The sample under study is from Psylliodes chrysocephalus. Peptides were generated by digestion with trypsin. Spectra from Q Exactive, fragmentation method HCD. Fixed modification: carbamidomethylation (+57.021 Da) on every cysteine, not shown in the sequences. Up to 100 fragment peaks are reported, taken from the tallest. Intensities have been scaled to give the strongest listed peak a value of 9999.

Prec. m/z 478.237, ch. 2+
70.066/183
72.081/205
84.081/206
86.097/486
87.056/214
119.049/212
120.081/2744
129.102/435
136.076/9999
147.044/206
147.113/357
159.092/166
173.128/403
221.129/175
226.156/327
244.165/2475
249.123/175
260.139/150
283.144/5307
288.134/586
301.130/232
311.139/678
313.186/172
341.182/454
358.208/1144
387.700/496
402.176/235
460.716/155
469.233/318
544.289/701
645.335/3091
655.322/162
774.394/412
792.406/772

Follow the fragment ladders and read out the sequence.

The precursor, m/z 478.237 with charge state 2+, has neutral mass 954.459 Da.

y series | from C-terminus | start H2O + H+ (19.018):
y1 147.113: +128.095 = K
y2 244.165: +97.052 = P
y3 358.208: +114.043 = N
y4 544.289: +186.081 = W
y5 645.335: +101.046 = T
y6 792.406: +147.071 = F
Intact peptide (MH+) less the final y ion: 163.06 = Y

The match is YFTWNPK (calculated mass 954.460 Da).

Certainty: 99%
What each peak is: 70.07 = Imm-P, 84.08 = Imm-K-NH3, 87.06 = Imm-N, 120.08 = Imm-F, 129.10 = y1-H2O, 136.08 = Imm-Y, 147.11 = y1, 159.09 = Imm-W, 221.13 = internal-FT-CO, 226.16 = y2-H2O, 244.17 = y2, 249.12 = internal-FT, 260.14 = internal-TW-CO, 283.14 = a2, 288.13 = internal-TW, 301.13 = internal-WN, 311.14 = b2, 341.18 = y3-NH3, 358.21 = y3, 387.70 = y6-H2O 2+, 402.18 = internal-TWN, 469.23 = prec-H2O 2+, 544.29 = y4, 645.34 = y5, 774.39 = y6-H2O, 792.41 = y6